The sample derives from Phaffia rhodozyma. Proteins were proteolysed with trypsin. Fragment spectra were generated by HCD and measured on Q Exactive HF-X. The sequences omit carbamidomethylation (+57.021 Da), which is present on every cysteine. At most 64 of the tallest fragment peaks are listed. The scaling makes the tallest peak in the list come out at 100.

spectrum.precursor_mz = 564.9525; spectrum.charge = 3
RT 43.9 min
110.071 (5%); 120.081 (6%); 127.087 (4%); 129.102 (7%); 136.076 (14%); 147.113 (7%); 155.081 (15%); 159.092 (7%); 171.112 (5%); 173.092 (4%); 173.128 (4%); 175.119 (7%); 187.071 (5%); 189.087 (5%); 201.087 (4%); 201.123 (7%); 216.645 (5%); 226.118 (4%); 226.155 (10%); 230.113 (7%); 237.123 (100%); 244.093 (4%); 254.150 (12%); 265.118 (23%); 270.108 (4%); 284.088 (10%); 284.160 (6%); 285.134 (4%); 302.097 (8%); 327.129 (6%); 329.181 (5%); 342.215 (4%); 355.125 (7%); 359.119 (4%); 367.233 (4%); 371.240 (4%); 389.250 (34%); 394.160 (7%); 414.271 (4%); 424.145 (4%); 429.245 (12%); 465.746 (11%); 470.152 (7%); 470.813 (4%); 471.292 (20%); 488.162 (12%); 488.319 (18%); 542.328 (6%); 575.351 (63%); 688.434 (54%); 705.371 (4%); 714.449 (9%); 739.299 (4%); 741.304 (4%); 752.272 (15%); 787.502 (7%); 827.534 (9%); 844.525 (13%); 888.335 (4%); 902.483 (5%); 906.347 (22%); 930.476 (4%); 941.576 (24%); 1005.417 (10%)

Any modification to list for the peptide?
Yes, record a diglycine remnant of ubiquitin on K14.

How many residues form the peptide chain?
Number of residues: 15.

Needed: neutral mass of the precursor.
Using (m/z − 1.00728) × 3, the mass is 1691.836 Da.

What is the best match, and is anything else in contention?
#1 TYEGDADPGVISVK[GG]K: 99%

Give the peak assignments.
a2 = 237.123, y4 = 575.351, y5 = 688.434, y2 = 389.250, y8 = 941.576, b2 = 265.118, b9 = 906.347, y8 2+ = 471.292, y3 = 488.319, b7 = 752.272, internal-PG = 155.081, Y immonium = 136.076, y7 = 844.525, internal-SVK[GG] = 429.245, internal-PGV = 254.150, b10 = 1005.417, internal-EGD-H2O = 284.088, internal-EGD = 302.097, internal-IS = 201.123, y1-H2O = 129.102, y6 = 787.502, y1 = 147.113, b3 = 394.160, internal-ISVK[GG] = 542.328, internal-EG = 187.071, internal-GDA = 244.093, internal-PGVI = 367.233, b9-H2O = 888.335, internal-VK[GG] = 342.215, y2-H2O = 371.240, internal-GDAD = 359.119, internal-IS-CO = 173.128, internal-DPG = 270.108, internal-PG-CO = 127.087

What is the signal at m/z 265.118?
m/z 265.118 = b2; the first 2 residues (TY), charge 1+.

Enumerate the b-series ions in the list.
b2, b3, b7, b9 and b10.